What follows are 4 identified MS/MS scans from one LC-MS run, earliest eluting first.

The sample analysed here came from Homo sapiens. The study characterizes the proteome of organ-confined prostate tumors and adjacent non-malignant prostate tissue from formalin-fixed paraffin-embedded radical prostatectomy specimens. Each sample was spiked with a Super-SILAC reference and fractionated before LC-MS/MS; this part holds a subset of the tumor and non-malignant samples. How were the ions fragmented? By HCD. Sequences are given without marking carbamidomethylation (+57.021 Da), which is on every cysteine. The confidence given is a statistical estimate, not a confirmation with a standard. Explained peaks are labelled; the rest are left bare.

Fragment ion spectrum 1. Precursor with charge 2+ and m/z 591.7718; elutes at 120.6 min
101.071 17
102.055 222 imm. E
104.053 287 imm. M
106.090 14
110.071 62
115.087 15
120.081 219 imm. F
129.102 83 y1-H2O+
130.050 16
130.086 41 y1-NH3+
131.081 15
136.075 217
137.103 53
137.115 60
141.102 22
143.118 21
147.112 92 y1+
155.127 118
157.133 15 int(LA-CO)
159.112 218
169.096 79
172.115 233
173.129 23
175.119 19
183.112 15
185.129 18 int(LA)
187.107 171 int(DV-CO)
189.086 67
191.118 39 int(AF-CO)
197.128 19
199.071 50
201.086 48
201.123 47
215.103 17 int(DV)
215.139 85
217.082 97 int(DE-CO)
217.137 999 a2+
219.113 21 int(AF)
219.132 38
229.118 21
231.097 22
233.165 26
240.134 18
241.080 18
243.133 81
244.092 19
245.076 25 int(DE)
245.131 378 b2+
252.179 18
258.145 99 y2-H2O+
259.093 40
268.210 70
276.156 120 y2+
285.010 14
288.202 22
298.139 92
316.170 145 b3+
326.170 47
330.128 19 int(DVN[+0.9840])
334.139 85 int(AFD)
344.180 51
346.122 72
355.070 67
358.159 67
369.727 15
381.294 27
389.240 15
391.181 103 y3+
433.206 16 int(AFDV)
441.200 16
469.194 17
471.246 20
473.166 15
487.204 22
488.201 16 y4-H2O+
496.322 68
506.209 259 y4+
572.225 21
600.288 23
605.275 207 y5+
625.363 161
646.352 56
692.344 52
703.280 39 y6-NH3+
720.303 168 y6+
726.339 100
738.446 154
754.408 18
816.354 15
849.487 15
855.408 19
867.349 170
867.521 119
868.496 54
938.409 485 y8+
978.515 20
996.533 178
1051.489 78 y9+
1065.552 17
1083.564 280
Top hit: MLAFDVN[+0.9840]DEK 99%
Cleavages seen: 9 of 9 | Protein: Alpha-1-acid glycoprotein 1 (ORM1, P02763) | Position in protein: 129-138

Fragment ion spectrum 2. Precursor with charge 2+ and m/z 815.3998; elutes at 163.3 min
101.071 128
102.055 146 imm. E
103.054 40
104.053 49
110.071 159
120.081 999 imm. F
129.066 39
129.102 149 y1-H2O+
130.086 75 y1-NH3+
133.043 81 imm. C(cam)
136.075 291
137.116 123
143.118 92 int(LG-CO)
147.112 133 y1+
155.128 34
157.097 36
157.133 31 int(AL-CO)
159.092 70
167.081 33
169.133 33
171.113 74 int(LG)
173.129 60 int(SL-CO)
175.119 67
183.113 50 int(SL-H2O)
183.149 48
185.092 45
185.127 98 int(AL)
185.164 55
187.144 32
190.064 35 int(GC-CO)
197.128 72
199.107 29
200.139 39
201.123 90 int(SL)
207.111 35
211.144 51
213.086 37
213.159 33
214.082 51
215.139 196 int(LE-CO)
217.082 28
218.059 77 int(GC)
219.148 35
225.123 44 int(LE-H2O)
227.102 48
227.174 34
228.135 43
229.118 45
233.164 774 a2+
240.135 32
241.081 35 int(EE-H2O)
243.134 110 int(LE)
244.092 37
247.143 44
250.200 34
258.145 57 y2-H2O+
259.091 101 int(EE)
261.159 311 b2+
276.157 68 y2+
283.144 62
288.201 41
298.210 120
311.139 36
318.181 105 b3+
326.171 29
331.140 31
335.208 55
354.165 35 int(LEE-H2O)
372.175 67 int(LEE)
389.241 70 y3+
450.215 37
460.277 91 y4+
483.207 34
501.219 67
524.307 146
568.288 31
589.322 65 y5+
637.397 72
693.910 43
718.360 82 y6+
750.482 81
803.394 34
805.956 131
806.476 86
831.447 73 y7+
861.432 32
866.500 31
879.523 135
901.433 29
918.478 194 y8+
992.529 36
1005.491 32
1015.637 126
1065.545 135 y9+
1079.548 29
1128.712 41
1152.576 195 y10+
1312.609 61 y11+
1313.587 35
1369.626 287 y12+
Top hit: FLGCSFSLEEALEK 99%
Cleavages seen: 12 of 13 | Protein: D-glutamate cyclase, mitochondrial (DGLUCY, Q7Z3D6) | Position in protein: 121-134

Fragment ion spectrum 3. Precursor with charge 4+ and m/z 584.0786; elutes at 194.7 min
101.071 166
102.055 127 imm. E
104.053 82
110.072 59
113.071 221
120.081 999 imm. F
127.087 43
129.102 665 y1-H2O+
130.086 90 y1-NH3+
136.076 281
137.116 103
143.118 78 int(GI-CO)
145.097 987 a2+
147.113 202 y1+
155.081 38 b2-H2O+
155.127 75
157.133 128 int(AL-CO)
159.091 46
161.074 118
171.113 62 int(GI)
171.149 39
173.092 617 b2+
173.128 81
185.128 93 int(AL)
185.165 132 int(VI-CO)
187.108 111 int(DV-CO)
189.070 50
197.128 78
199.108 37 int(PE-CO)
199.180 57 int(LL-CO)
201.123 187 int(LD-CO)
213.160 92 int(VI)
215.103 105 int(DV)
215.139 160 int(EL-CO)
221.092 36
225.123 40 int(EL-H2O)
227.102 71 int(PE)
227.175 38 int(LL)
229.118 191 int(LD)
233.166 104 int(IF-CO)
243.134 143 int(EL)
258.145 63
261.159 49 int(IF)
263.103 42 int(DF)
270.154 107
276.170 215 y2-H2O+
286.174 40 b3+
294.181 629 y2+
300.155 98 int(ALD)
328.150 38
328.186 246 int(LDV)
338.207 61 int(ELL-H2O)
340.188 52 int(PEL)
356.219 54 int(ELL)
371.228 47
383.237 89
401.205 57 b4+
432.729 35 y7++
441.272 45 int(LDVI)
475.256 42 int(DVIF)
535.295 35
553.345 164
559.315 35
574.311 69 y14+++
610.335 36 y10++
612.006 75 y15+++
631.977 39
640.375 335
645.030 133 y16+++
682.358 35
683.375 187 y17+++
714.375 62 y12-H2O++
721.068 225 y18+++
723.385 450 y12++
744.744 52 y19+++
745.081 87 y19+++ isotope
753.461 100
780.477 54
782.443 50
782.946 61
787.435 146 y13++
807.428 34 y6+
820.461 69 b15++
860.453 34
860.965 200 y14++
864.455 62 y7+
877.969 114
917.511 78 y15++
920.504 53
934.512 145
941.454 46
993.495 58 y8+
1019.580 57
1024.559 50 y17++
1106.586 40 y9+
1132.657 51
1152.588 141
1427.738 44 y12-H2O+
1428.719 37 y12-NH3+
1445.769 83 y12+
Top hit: TALDVIFKPELLEGIREDFK 99%
Cleavages seen: 16 of 19 | Protein: Xaa-Arg dipeptidase (PM20D2, Q8IYS1) | Position in protein: 404-423

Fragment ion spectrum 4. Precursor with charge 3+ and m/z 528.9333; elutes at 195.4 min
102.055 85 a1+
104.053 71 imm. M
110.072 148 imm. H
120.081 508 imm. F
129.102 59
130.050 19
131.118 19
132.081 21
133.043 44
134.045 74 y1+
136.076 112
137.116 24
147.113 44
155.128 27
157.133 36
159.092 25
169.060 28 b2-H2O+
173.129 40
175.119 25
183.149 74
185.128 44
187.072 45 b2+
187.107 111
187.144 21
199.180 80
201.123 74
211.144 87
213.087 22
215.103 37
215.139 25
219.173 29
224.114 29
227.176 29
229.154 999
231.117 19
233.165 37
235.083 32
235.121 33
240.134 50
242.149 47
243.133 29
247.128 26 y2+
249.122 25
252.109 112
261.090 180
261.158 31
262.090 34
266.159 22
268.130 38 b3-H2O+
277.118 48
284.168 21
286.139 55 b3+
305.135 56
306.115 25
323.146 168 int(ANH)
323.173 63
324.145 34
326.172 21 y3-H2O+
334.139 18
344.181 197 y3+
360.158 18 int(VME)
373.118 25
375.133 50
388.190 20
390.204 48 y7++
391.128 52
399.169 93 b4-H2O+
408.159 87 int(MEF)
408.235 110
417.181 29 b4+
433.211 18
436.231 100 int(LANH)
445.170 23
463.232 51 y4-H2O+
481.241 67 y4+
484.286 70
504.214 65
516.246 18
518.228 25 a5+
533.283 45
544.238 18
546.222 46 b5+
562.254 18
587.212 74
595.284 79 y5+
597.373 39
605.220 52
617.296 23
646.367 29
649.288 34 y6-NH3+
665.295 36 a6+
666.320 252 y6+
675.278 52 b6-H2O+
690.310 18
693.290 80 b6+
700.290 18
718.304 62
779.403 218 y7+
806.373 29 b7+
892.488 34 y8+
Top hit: EGVMEFLLANHPLD 99%
Cleavages seen: 12 of 13 | Protein: NADH-ubiquinone oxidoreductase 75 kDa subunit, mitochondrial (NDUFS1, P28331) | Position in protein: 114-127